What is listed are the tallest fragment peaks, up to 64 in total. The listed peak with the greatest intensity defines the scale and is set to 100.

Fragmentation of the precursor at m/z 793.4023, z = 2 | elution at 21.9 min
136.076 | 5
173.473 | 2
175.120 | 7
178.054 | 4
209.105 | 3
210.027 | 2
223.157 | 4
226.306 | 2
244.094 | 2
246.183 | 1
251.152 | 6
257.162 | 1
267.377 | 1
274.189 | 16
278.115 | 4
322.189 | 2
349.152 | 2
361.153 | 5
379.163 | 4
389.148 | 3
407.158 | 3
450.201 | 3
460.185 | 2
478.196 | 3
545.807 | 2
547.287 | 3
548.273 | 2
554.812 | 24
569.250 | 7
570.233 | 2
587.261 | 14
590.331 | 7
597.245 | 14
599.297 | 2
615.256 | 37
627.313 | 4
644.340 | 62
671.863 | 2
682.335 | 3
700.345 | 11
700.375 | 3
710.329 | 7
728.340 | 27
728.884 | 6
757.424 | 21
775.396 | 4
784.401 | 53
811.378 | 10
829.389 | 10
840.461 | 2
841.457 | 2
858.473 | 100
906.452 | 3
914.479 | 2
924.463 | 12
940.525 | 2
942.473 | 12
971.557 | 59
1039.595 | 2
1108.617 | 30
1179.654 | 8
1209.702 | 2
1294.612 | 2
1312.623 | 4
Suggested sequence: EGGYAHITLPSGEVR (prob. 99%)
Modified residues: none
Formula: C69H108N20O23
Error: +0.3 ppm
Cleavages seen: 12 of 14
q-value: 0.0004
Protein: Large ribosomal subunit protein uL2 (rplB, Q1Q135)
Organism: Kuenenia stuttgartiensis
Explained peaks: {"858.473": "y8", "644.340": "y6", "971.557": "y9", "784.401": "precursor-H2O++", "615.256": "b6", "1108.617": "y10", "728.340": "b7", "554.812": "y10++", "757.424": "y7", "274.189": "y2", "597.245": "b6-H2O", "587.261": "a6", "924.463": "b9-H2O", "942.473": "b9", "700.345": "a7", "811.378": "b8-H2O", "829.389": "b8", "1179.654": "y11", "590.331": "y11++", "175.120": "y1", "710.329": "b7-H2O", "728.884": "y14++", "251.152": "int(HI)", "136.076": "immonium Y", "1312.623": "b13", "379.163": "a4", "627.313": "y6-NH3", "278.115": "int(GGY)", "223.157": "int(HI-CO)", "700.375": "y13++", "450.201": "a5", "389.148": "b4-H2O", "478.196": "b5", "209.105": "int(AH)", "547.287": "y5", "407.158": "b4", "671.863": "y12++", "244.094": "b3", "460.185": "b5-H2O", "322.189": "int(AHI)", "840.461": "y8-H2O", "349.152": "int(GGYA)", "914.479": "a9", "545.807": "y10-H2O++", "1294.612": "b13-H2O", "257.162": "y2-NH3"}

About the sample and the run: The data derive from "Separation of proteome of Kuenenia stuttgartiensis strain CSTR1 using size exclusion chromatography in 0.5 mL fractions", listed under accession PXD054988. The analysed material came from Candidatus Kuenenia stuttgartensis. The digestion used trypsin. Setup: Orbitrap Fusion, HCD.